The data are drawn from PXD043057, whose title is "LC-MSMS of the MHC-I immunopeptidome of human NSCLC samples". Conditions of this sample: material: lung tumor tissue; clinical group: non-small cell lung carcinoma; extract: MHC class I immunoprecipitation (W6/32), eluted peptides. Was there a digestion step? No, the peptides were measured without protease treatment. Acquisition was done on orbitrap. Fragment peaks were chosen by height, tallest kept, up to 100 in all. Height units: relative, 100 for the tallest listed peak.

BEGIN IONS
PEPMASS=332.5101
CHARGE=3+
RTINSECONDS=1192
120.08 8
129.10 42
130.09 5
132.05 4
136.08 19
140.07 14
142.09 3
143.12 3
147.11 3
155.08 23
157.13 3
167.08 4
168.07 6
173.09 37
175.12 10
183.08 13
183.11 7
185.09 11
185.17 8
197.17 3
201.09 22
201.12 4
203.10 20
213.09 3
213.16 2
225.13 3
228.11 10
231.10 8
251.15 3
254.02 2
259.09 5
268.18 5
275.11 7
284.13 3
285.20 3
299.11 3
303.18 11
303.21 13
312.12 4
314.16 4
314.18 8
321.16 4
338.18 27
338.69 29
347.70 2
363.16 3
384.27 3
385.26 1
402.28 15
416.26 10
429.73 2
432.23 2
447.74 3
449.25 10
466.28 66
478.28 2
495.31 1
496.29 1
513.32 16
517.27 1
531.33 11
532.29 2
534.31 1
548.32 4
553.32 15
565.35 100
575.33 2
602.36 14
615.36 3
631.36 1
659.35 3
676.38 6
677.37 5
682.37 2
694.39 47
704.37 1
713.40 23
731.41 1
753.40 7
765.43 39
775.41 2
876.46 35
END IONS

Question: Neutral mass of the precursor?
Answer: Applying (m/z − 1.00728) × 3 yields 994.508 Da.

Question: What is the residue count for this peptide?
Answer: 8 residues in total.

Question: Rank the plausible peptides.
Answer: TEAEVKRY (0.99)

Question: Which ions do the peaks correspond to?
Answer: 136.08 is immonium Y, 173.09 is internal EA-CO, 183.08 is internal EA-H2O, 201.09 is internal EA, 203.10 is a2+, 213.09 is b2-H2O+, 225.13 is y3-NH3++, 231.10 is b2+, 284.13 is b3-H2O+, 285.20 is internal KR, 321.16 is y2-NH3+, 338.18 is y2+, 338.69 is y5-H2O++, 347.70 is y5++, 384.27 is internal VKR, 447.74 is y7++, 449.25 is y3-NH3+, 466.28 is y3+, 513.32 is internal EVKR, 548.32 is y4-NH3+, 565.35 is y4+, 676.38 is y5-H2O+, 677.37 is y5-NH3+, 694.39 is y5+, 765.43 is y6+, 876.46 is y7-H2O+

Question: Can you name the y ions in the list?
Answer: y2, y3, y4, y5, y6 and y7.

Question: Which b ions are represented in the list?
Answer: b2.